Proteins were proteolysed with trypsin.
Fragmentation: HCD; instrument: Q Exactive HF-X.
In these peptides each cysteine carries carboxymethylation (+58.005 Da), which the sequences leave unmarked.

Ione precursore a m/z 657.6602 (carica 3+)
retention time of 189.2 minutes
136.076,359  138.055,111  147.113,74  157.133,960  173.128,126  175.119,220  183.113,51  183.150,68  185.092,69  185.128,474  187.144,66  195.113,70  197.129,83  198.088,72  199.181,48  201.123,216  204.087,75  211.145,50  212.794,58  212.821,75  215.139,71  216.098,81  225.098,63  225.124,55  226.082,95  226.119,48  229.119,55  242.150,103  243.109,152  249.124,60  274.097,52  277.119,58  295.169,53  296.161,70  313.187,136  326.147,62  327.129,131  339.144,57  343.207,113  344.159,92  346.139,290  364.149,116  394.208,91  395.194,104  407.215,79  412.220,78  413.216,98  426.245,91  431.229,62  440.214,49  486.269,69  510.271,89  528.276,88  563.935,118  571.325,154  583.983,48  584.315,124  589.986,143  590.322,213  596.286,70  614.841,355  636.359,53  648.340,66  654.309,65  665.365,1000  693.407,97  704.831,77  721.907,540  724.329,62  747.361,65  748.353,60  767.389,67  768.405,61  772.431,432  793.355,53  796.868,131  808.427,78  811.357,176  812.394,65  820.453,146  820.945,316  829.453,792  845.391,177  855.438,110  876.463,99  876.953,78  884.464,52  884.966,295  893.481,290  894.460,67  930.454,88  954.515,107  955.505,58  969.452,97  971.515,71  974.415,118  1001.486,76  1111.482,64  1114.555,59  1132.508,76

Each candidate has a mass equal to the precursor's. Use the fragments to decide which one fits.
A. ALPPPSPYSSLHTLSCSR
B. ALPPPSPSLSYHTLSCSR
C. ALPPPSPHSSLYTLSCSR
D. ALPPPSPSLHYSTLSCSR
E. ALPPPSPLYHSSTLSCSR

ALPPPSPSLHYSTLSCSR, candidate D. Matched b and y ions by option: 7 for A, 8 for B, 8 for C, 10 for D and 8 for E.

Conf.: 0.99
Explained peaks: 136.076: immonium Y, 157.133: a2, 175.119: y1, 185.128: b2, 563.935: y15+++, 596.286: y16+++, 704.831: y12++, 724.329: y6, 748.353: y13++, 793.355: y7-H2O, 796.868: y14++, 811.357: y7, 845.391: y15++, 974.415: y8, 1111.482: y9